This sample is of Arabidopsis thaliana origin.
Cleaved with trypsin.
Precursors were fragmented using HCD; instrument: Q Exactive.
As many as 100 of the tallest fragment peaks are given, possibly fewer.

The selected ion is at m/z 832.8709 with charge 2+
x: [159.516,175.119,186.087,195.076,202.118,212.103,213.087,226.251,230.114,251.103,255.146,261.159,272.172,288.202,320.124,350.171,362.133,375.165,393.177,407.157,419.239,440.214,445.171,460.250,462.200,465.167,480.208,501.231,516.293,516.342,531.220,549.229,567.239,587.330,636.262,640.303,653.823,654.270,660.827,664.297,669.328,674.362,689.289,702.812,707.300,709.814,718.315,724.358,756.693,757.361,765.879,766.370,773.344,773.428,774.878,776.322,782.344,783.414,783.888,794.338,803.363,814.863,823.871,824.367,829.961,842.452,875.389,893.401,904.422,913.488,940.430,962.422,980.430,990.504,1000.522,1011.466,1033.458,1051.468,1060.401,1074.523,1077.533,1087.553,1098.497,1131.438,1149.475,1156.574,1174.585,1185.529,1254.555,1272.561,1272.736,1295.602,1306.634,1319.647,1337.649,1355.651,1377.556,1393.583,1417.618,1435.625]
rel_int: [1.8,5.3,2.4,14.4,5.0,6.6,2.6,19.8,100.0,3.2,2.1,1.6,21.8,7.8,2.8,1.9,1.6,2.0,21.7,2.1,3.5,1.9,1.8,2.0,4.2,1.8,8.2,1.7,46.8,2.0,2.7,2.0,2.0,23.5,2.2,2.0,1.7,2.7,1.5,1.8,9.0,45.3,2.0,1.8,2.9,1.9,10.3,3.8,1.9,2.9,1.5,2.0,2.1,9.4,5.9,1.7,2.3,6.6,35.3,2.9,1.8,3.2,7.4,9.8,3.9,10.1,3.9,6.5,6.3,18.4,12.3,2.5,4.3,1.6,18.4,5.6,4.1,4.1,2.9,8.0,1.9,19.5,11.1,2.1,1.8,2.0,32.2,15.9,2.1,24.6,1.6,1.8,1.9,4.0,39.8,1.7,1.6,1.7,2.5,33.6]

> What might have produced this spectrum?
TQYSSSAS[+79.9663]VSAPFPR
Confidence in the match: confident

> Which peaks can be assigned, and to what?
175.119 y1, 272.172 y2, 419.239 y3, 516.293 y4, 587.330 y5, 674.362 y6, 773.428 y7, 940.430 y8, 1011.466 y9, 1098.497 y10, 1185.529 y11, 1272.561 y12, 1435.625 y13, 718.315 y13++, 782.344 y14++, 230.114 b2, 393.177 b3, 480.208 b4, 567.239 b5, 654.270 b6, 255.146 y2-NH3, 842.452 y8-H3PO4, 913.488 y9-H3PO4, 1000.522 y10-H3PO4, 1087.553 y11-H3PO4, 1174.585 y12-H3PO4, 1254.555 y12-H2O, 1337.649 y13-H3PO4, 1417.618 y13-H2O, 669.328 y13-H3PO4++, 773.344 y14-H2O++, 212.103 b2-H2O, 213.087 b2-NH3, 375.165 b3-H2O, 462.200 b4-H2O, 549.229 b5-H2O, 636.262 b6-H2O, 707.300 b7-H2O, 794.338 b8-H3PO4, 893.401 b9-H3PO4, 980.430 b10-H3PO4, 1060.401 b10-H2O, 1051.468 b11-H3PO4, 1131.438 b11-H2O, 1295.602 b13-H3PO4, 202.118 a2, 783.888 p-H3PO4++, 823.871 p-H2O++, 251.103 internal YS, 824.367 p-H2O++ iso1